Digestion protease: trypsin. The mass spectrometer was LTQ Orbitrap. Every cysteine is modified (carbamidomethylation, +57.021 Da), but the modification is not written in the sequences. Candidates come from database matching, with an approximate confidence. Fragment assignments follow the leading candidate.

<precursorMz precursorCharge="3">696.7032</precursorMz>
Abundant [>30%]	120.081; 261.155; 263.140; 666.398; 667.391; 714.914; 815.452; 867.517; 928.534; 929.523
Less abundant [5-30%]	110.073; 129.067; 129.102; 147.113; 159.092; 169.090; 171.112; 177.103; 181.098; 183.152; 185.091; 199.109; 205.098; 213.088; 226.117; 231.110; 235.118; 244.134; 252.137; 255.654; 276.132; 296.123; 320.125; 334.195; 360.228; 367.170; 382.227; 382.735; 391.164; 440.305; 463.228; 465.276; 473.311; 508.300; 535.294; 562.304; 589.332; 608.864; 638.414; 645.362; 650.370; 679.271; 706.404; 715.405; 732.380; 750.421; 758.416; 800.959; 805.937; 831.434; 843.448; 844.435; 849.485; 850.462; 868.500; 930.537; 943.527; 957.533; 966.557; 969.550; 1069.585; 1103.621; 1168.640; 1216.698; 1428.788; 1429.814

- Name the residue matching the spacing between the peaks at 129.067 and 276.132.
  The separation is 147.065, consistent with phenylalanine (F) at residue mass 147.068.

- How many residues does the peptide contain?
  A total of 20 residues.

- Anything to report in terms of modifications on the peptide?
  No, there is none to report.

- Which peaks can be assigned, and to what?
  147.11 [y1] | 261.16 [y2] | 360.23 [y3] | 473.31 [y4] | 867.52 [y8] | 966.56 [y9] | 1103.62 [y10] | 1216.70 [y11] | 608.86 [y11++] | 1428.79 [y13] | 714.91 [y13++] | 750.42 [y14++] | 800.96 [y15++] | 849.49 [y16++] | 129.07 [b2] | 276.13 [b3] | 391.16 [b4] | 129.10 [y1-H2O] | 244.13 [y2-NH3] | 850.46 [y8-NH3] | 320.13 [int. GFD] | 463.23 [int. PDLH] | 562.30 [int. PDLHV] | 110.07 [imm(H)] | 120.08 [imm(F)]

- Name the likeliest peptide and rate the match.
  AGFDPTAPDLHVGHTVLVNK
Estimated probability: 0.99

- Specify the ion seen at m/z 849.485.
  For m/z 849.485, the assignment is y16++: the last 16 residues (PTAPDLHVGHTVLVNK), charge 2+.

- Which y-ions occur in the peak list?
  y1, y2, y3, y4, y8, y9, y10, y11, y13, y14, y15 and y16.